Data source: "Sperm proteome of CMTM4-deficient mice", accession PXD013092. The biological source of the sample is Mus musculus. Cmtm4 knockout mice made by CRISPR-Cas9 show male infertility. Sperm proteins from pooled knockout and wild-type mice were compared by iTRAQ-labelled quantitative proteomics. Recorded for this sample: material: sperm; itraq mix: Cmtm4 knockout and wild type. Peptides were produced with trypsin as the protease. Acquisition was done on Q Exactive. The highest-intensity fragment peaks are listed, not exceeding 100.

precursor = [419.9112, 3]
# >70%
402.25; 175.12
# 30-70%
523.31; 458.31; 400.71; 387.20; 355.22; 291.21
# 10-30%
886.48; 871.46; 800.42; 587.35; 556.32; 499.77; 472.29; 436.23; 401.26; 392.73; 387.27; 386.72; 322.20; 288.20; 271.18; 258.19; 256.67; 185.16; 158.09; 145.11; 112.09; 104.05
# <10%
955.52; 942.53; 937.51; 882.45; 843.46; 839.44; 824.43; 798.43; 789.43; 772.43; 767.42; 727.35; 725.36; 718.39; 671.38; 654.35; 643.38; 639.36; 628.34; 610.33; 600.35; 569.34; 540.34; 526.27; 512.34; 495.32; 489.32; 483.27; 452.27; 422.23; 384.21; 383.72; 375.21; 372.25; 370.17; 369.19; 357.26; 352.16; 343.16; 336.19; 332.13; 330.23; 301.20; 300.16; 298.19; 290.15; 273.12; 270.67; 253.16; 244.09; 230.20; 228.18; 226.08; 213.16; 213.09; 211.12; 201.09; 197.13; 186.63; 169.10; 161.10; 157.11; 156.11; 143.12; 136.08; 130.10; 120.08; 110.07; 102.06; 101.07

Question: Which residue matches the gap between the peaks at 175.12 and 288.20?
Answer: Subtraction gives 113.08, which matches the residue mass of leucine or isoleucine (L/I) (113.08).

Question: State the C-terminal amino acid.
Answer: Arginine, symbol R.

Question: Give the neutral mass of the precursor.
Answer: The value is 1256.712 Da, the product of (m/z − 1.00728) and 3.

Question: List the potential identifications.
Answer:
1. [iTRAQ4plex]-ARPAMEAVIR (0.99)

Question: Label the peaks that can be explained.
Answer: 102.06 [immonium E] | 104.05 [immonium M] | 112.09 [immonium R-NH3] | 145.11 [whole tag] | 157.11 [y1-H2O] | 158.09 [y1-NH3] | 169.10 [int(PA)] | 175.12 [y1] | 185.16 [int(VI-CO)] | 186.63 [b2^2] | 201.09 [int(EA)] | 213.16 [int(VI)] | 270.67 [b4^2] | 271.18 [y2-NH3] | 288.20 [y2] | 300.16 [int(EAV)] | 332.13 [int(AME)] | 336.19 [b5^2] | 355.22 [b2-NH3] | 372.25 [b2] | 387.27 [y3] | 400.71 [b6^2] | 436.23 [b7^2] | 452.27 [b3-NH3] | 458.31 [y4] | 512.34 [a4] | 523.31 [b4-NH3] | 540.34 [b4] | 569.34 [y5-H2O] | 587.35 [y5] | 643.38 [a5] | 654.35 [b5-NH3] | 671.38 [b5] | 718.39 [y6] | 772.43 [a6] | 789.43 [y7] | 800.42 [b6] | 843.46 [a7] | 871.46 [b7] | 886.48 [y8]

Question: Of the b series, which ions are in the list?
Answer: b2, b4, b5, b6 and b7.

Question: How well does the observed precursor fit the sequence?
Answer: Referenced to the computed m/z of 419.9121, the error is -2.2 ppm.

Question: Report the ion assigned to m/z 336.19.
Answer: The ion at m/z 336.19 is b5^2, corresponding to the first 5 residues (ARPAM), charge 2+.